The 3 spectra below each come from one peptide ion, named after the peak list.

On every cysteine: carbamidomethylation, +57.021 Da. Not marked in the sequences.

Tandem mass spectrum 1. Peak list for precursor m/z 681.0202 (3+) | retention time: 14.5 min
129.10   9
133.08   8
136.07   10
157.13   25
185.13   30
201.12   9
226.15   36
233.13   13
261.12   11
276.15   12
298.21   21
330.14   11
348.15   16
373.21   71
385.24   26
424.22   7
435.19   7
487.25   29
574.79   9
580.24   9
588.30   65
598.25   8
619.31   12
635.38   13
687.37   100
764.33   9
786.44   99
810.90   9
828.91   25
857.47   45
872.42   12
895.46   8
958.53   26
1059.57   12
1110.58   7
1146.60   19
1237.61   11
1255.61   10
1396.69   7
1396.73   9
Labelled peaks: {"y2 +KE": 276.15, "y3 +P": 373.21, "y4 +N": 487.25, "y5 +T": 588.30, "y6 +V": 687.37, "y7 +V": 786.44, "y8 +A": 857.47, "y9 +T": 958.53, "y10 +T": 1059.57, "y11 +S": 1146.60, "y13 +SY": 1396.69, "y15(2+) +PY": 828.91, "y16(2+) +S": 872.42, "b2 +AL": 185.13, "b3 +L": 298.21, "b4 +S": 385.24, "b8": 895.46, "b12": 1255.61, "b12-H2O": 1237.61, "a2": 157.13, "int(LS)": 201.12, "int(PK)": 226.15, "int(PY-CO)": 233.13, "int(PY)": 261.12, "int(SPY-H2O)": 330.14, "int(SPY)": 348.15, "int(SPYS)": 435.19, "int(PYSYS)": 598.25, "Y immonium": 136.07}
Sequences that fit:
#1 ALLSPYSYSTTAVVTNPKE | confident, 99%
Modifications: none
Calculated mass: 2040.0415 Da
Share of listed intensity explained: 88%
Organism: Homo sapiens

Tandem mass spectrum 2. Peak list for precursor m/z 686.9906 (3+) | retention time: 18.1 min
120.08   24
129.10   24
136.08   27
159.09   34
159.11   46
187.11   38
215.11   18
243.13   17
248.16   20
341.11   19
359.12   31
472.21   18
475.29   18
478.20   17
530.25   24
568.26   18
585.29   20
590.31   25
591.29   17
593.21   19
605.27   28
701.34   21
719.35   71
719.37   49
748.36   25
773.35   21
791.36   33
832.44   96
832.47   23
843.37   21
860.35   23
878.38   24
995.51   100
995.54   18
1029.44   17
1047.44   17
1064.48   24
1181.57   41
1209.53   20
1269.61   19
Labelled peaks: {"y2 +KT": 248.16, "y4 +NI": 475.29, "y5 +D": 590.31, "y6 +E": 719.35, "y7 +L": 832.44, "y8 +Y": 995.51, "y9 +W": 1181.57, "y9(2+)": 591.29, "b2 +SV": 187.11, "b5 +VDE": 530.25, "b7 +NF": 791.36, "b8 +S": 878.38, "b9 +W": 1064.48, "y6-H2O": 701.34, "b7-H2O": 773.35, "b9-NH3": 1047.44, "b10-H2O": 1209.53, "a2": 159.11, "int(LE)": 243.13, "int(DEN-H2O)": 341.11, "int(DEN)": 359.12, "F immonium": 120.08, "Y immonium": 136.08, "W immonium": 159.09}
Sequences that fit:
#1 SVVDENFSWYLEDNIKT | confident, 99%
Modifications: none
Calculated mass: 2057.9582 Da
Share of listed intensity explained: 69%
Organism: Homo sapiens

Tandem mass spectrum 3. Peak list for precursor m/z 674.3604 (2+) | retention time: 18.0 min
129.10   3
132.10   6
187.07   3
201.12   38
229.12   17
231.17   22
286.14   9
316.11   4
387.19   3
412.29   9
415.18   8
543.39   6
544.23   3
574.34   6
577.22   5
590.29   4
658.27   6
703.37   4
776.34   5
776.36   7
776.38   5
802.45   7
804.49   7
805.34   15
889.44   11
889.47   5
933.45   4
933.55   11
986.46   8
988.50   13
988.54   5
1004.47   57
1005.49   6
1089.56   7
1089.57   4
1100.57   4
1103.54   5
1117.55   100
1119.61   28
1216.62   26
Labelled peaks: {"y1 +L": 132.10, "y2 +V": 231.17, "y5 +KAL": 543.39, "y7 +NF": 804.49, "y8 +E": 933.55, "y10 +GE": 1119.61, "b2 +DL": 229.12, "b3 +G": 286.14, "b4 +E": 415.18, "b5 +E": 544.23, "b6 +N": 658.27, "b7 +F": 805.34, "b9 +KA": 1004.47, "b10 +L": 1117.55, "b11 +V": 1216.62, "b9-H2O": 986.46, "a2": 201.12, "a4": 387.19, "a10": 1089.56, "int(GE)": 187.07, "int(GEE)": 316.11, "int(KALV)": 412.29}
Sequences that fit:
#1 DLGEENFKALVL | confident, 98%
Modifications: none
Calculated mass: 1346.7082 Da
Share of listed intensity explained: 79%
Organism: Homo sapiens

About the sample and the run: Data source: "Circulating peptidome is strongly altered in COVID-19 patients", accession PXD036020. Material from Homo sapiens was analysed. Recorded for this sample: material: citrate plasma; extract: peptides (anion exchange enrichment, C18 SPE); clinical group: SARS-CoV-2 negative control. The workflow contained no protease digestion step. Spectrometer: Q Exactive Plus.